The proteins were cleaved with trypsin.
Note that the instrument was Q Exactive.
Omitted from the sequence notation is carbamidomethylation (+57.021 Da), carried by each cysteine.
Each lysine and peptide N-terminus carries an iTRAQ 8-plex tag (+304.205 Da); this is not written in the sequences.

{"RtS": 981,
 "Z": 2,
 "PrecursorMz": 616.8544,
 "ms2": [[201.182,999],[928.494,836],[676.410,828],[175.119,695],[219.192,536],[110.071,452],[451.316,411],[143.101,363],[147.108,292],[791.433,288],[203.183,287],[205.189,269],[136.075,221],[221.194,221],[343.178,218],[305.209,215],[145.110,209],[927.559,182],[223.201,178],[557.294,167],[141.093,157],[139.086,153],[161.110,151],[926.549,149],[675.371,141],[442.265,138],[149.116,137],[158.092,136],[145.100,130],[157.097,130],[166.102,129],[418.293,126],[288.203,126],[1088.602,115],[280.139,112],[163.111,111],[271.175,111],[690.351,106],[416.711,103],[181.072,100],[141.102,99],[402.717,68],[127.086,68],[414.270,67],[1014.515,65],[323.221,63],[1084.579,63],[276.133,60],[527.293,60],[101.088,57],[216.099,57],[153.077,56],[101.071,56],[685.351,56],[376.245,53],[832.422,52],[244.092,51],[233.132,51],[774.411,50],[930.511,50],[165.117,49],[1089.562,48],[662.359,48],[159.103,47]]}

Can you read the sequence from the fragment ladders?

The precursor at m/z 616.8544 with charge 2+ has a neutral mass of 1231.694 Da.

y ladder (C-terminus first), start = water + proton (19.018):
y1 175.119: +156.101 = R
y2 288.203: +113.084 = L/I
y ion 676.410: +388.207 = unidentified residues
y ion 791.433: +115.023 = D
From: last y ion; to: whole peptide (MH+); difference: 441.27 = H with the terminal +304.21

b series | from N-terminus | start H+ (1.007):
b1 442.265: +441.258 = H with the terminal +304.21
b2 557.294: +115.029 = D
b ion 685.351: +128.057 = perhaps Q, or A + G (order unknown)
b ion 832.422: +147.071 = F
What remains between the final b ion and the whole peptide (MH+, less water)? 382.27 = unidentified residues

Between the cleavages of b 832.422 and y 288.203, by the precursor mass: 113.08 = L/I

Reading, N- to C-terminus: HD[gap 128.057]FLLR (unresolved stretches are given as masses). L is written for L/I.

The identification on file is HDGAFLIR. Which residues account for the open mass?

- GA: calculated 128.059, observed 128.057
Calculated mass 1231.698 Da; observed 1231.694 Da.

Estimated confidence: confident, 98%
Peak identities:
110.071 → H immonium
158.092 → y1-17
175.119 → y1
244.092 → int. DGA
271.175 → y2-17
276.133 → int. GAF
288.203 → y2
305.209 → tag ion
343.178 → b4(2+)
414.270 → a1
416.711 → b5(2+)
442.265 → b1
557.294 → b2
676.410 → y6
685.351 → b4
774.411 → y7-17
791.433 → y7
832.422 → b5